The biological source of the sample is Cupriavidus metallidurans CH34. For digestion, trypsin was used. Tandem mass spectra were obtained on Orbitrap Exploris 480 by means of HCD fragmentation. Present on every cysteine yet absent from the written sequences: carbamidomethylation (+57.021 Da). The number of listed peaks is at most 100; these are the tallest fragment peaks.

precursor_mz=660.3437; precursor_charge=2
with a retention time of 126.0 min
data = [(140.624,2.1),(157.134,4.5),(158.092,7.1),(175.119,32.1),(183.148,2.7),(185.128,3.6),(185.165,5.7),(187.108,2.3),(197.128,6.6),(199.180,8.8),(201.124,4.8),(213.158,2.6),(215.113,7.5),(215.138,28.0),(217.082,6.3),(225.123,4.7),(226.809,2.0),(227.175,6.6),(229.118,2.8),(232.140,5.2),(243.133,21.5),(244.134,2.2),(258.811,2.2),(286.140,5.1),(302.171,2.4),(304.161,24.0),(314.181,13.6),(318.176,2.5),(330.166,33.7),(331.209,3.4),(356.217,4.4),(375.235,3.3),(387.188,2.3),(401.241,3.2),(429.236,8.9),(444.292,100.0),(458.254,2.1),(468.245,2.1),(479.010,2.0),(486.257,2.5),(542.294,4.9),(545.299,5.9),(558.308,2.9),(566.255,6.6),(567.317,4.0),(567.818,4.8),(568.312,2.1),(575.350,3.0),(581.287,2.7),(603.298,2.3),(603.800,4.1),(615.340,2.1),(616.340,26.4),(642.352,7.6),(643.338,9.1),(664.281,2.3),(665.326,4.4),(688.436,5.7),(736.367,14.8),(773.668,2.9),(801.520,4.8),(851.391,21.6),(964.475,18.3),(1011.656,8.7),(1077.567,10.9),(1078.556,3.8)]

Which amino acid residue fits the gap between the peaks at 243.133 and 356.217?
The peaks are 113.084 apart, matching leucine or isoleucine (L/I) with residue mass 113.084.

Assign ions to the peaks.
175.12 y1, 304.16 y2, 566.26 y4, 665.33 y5, 736.37 y6, 851.39 y7, 964.48 y8, 1077.57 y9, 243.13 b2, 356.22 b3, 158.09 y1-NH3, 225.12 b2-H2O, 215.14 a2, 286.14 internal DAV

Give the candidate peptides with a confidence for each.
ELLLDAVFDER 99%

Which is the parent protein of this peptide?
Transcriptional regulator, TetR-family (Rmet_0351, Q1LRI9), residues 74 to 84.

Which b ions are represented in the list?
b2 and b3.

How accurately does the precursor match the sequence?
Computed m/z 660.3457, giving -3.1 ppm error.